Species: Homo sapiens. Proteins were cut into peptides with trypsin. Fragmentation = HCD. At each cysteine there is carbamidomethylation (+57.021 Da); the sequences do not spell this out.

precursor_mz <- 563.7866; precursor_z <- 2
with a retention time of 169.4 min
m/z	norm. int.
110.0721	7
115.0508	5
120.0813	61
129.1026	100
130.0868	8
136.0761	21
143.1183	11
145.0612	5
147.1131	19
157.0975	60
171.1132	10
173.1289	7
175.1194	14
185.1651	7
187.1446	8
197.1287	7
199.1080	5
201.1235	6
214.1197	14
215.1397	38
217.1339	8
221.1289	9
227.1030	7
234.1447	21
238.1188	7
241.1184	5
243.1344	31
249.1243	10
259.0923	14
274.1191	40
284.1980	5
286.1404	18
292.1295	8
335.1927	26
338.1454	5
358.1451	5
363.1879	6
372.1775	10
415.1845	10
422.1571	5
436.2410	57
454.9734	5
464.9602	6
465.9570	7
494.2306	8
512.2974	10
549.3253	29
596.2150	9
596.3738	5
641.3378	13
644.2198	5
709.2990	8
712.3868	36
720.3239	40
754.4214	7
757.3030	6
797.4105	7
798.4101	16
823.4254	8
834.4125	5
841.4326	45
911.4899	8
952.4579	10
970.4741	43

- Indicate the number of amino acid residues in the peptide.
  9 residues in total.

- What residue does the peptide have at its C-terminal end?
  K (lysine).

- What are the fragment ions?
  147.1131 y1
234.1447 y2
335.1927 y3
436.2410 y4
549.3253 y5
712.3868 y6
841.4326 y7
970.4741 y8
157.0975 b1
286.1404 b2
415.1845 b3
130.0868 y1-NH3
823.4254 y7-H2O
952.4579 y8-H2O
129.1026 a1
187.1446 int IT-CO
197.1287 int IT-H2O
215.1397 int IT
259.0923 int EE
422.1571 int EEY
136.0761 imm(Y)

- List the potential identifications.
  (carb)-LEEYITTSK
Assignment confidence: 99%

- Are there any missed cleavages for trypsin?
  Zero.

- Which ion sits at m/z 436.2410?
  Ion y4 is the peak at m/z 436.2410: the last 4 residues (TTSK), charge 1+.

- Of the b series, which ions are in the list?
  b1, b2 and b3.